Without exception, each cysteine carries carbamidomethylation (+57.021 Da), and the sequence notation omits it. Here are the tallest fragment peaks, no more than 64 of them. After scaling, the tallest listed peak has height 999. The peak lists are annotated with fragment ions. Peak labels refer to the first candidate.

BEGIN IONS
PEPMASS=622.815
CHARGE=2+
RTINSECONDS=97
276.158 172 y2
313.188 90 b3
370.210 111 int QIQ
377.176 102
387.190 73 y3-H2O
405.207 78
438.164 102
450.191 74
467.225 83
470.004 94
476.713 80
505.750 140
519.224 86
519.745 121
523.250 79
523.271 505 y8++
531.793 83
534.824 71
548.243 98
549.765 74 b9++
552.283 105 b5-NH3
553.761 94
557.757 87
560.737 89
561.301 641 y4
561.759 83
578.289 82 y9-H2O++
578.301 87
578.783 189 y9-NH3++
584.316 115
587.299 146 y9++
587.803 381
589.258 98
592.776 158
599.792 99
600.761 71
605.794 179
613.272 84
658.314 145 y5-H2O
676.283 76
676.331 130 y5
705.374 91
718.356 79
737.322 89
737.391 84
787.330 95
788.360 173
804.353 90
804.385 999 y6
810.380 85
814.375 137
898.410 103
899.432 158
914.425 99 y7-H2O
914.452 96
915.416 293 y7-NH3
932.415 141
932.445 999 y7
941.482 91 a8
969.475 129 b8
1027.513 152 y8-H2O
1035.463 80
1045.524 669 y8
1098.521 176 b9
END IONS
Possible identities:
#1 AQIQQDREEK (high)
Chemical formula: C50H85N17O20; Bonds covered: 8 of 9; Precursor neutral mass: 1243.615 Da; Residues whose order the peaks leave open: R7-E8

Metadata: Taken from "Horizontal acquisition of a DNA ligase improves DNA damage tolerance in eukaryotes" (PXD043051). Biological source: Adineta vaga. The protease used was trypsin. The mass spectrometer used for acquisition was timsTOF Pro.